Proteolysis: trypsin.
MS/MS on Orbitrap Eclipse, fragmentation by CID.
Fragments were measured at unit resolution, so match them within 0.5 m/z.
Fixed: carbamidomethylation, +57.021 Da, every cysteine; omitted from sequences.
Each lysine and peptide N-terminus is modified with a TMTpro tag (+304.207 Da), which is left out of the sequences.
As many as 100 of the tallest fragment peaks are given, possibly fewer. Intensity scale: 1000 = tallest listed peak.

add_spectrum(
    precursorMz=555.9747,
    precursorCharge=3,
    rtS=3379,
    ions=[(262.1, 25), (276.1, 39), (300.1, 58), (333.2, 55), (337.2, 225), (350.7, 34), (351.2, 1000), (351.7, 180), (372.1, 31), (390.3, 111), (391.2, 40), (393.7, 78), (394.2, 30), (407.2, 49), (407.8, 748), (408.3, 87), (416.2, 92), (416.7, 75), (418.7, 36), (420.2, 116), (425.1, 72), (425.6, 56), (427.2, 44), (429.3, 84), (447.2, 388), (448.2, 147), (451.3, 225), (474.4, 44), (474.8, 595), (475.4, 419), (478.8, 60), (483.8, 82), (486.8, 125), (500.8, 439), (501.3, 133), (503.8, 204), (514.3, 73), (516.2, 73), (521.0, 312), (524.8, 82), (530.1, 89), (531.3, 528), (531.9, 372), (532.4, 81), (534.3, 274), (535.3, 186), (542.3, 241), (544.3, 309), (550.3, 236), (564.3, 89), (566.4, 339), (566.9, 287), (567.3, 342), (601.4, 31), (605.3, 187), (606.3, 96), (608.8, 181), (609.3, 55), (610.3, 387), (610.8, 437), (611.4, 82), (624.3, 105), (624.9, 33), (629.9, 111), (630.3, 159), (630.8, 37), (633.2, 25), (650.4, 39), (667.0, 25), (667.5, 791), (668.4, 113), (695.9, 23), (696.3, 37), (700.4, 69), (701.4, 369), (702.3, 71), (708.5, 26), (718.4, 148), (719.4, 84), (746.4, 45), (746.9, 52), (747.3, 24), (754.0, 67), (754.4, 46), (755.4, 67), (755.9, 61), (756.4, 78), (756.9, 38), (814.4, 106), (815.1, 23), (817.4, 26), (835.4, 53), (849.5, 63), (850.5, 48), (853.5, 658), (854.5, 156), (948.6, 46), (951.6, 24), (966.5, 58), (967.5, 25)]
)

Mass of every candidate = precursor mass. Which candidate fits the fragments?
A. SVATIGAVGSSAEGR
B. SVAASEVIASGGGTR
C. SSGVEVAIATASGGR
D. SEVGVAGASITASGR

Answer: B
b and y ion matches: 1 for A, 11 for B, 4 for C and 2 for D.

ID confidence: 0.99
Assignments:
667.5: b12++
474.8: b7++
531.3: b8++
610.8: b10++
447.2: y5
566.9: b9++
534.3: y6
550.3: precursor-H2O+++
605.3: y7
718.4: y8
448.2: y5 13C
390.3: y4
606.3: y7 13C
719.4: y8 13C
429.3: y5-H2O
849.5: b6
333.2: y3
948.6: b7
391.2: y4 13C
276.1: y2
817.4: y9